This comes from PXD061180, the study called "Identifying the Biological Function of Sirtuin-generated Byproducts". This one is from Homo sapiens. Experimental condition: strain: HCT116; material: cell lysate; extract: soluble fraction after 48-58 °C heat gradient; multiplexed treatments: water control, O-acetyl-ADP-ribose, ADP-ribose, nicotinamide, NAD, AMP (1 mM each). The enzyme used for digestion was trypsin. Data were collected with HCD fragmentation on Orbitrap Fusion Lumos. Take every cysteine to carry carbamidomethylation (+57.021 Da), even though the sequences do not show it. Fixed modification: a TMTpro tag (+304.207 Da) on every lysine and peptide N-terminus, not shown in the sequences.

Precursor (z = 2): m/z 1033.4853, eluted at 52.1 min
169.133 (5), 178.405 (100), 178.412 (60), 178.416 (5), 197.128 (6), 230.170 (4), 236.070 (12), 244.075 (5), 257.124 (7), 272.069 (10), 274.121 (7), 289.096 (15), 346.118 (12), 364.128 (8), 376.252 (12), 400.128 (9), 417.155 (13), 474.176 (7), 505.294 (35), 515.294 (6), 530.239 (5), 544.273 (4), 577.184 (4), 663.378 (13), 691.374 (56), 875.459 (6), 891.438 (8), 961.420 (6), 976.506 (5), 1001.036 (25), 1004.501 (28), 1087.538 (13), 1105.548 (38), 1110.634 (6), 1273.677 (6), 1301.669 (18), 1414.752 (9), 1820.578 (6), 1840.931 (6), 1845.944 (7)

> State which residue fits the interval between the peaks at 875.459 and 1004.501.
The difference is 129.042, which corresponds to glutamate (E), residue mass 129.043.

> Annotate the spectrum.
169.133: int PV-CO
197.128: int PV
236.070: y2
257.124: int QQ
274.121: int LC
289.096: int CQ
346.118: y3-H2O
364.128: y3
376.252: b1
417.155: int CQQ
474.176: y4-H2O
505.294: b2
530.239: int LCQQ
577.184: int CQQC
663.378: a3
691.374: b3
875.459: b5
961.420: y8
976.506: a6
1004.501: b6
1087.538: b7-H2O
1105.548: b7
1273.677: a9
1301.669: b9
1414.752: b10

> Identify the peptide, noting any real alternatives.
AEWPSETPVLCQQCG, 0.99